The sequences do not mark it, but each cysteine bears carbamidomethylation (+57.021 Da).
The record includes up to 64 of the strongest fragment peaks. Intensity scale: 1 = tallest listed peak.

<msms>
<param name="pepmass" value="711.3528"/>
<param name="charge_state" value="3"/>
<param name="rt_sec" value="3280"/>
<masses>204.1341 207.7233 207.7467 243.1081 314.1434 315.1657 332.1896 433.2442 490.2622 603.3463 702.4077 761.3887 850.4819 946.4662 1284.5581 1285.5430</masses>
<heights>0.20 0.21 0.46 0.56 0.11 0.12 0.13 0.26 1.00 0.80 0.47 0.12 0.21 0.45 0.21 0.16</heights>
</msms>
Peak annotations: 204.1341 [y2] | 243.1081 [b3] | 314.1434 [b4] | 315.1657 [y3-NH3] | 332.1896 [y3] | 433.2442 [y4] | 490.2622 [y5] | 603.3463 [y6] | 702.4077 [y7]
Putative peptide: GGQADLAHQFEEFVLGTQGK
Reliability: highly likely, 90%
Other candidates: none
Elemental formula: C94H142N26O31
Precursor error: +1.5 ppm
Explained intensity: 67%
Backbone bonds with an ion: 8 of 19
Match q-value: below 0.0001
Source protein: Molybdate ABC transporter periplasmic protein (RAM_43695, A0A9R0P6G8)
Residues: 237-256

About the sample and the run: Origin (species): Amycolatopsis mediterranei S699. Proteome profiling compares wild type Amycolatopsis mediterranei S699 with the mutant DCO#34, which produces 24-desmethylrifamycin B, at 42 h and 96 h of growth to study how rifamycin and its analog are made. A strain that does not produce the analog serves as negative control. Sample conditions: material: cells. Protease: trypsin. Spectra were acquired on Q Exactive.